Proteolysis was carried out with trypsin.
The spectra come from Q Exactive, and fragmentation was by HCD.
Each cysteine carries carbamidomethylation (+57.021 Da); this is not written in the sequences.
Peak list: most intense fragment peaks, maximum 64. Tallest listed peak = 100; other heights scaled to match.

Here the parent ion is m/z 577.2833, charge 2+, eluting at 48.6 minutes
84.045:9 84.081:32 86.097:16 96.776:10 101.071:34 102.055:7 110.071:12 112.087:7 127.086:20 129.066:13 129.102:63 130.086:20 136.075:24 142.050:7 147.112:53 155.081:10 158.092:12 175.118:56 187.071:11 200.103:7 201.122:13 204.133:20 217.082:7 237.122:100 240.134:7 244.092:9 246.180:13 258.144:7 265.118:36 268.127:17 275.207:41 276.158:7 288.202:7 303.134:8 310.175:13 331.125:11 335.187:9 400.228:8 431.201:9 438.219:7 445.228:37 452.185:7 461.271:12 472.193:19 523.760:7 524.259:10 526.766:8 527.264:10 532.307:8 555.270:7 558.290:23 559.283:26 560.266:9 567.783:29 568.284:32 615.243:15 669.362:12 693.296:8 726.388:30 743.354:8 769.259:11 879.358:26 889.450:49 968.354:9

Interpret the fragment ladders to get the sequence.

The precursor ion (m/z 577.2833, charge 2+) has a neutral mass of 1152.552 Da.

The y series is read from the C-terminus and starts from water plus a proton (19.018):
y1 147.112: +128.094 = K
y2 275.207: +128.095 = K
y 461.271: +186.064 = a mass that would fit W, or A + D, or E + G
y 532.307: +71.036 = A
y 669.362: +137.055 = H
y 726.388: +57.026 = G
y 889.450: +163.062 = Y
Final y -> MH+: 264.11 = a mass that would fit T + Y

b series, N-terminal end first, starting from the mass of a proton (1.007):
b2 265.118: +264.111 = a mass that would fit T + Y
b 693.296: +428.178 = a stretch that the mass alone does not identify
b 879.358: +186.062 = a mass that would fit W, or A + D, or E + G
Remaining mass between the last b ion and MH+ - H2O: 256.19 = a gap consistent with K + K

That gives [264.111]YGHA[186.062]KK; these steps do not settle the rest.

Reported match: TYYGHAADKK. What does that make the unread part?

TY accounts for the 264.111 gap (calc. 264.111).
AD accounts for the 186.062 gap (calc. 186.064).
Its calculated mass is 1152.556 Da, and the precursor gives 1152.552.

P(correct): 0.99
Peak labels:
84.08 → immonium K-NH3
110.07 → immonium H
129.10 → y1-H2O
130.09 → y1-NH3
136.08 → immonium Y
147.11 → y1
187.07 → int(AD)
237.12 → a2
258.14 → y5-NH3++
265.12 → b2
275.21 → y2
335.19 → y6++
445.23 → y8++
461.27 → y4
532.31 → y5
568.28 → parent-H2O++
669.36 → y6
693.30 → b6
726.39 → y7
879.36 → b8
889.45 → y8